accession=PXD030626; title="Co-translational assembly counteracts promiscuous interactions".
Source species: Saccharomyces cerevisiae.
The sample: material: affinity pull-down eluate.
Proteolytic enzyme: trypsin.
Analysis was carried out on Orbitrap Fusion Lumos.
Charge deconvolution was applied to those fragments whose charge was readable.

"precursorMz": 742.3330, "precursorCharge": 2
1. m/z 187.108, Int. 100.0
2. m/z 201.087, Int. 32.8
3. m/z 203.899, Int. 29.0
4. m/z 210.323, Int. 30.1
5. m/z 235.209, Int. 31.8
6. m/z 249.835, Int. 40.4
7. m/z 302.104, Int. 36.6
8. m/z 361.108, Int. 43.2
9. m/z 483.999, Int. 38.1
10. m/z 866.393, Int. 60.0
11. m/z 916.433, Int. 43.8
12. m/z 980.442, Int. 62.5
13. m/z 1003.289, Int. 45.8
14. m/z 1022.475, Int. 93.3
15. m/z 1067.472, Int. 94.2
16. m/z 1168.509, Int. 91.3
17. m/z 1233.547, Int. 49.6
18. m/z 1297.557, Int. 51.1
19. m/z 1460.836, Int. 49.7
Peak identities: b2 187.108; y8 866.393; y9-64 916.433; y9 980.442; y10 1067.472; y11 1168.509; y12 1297.557
Suggested sequence: SVETSNGGVEETM[+15.9949]K
Match confidence: 0.90
Elemental formula: C58H98N16O27S | Monoisotopic mass: 1482.6508 Da | Error: +0.4 ppm | Share of listed intensity explained: 49% | Bond coverage: 5 of 13 | Measured neutral mass: 1482.651 Da | Order not shown by the fragments: S1-V2, G7-K14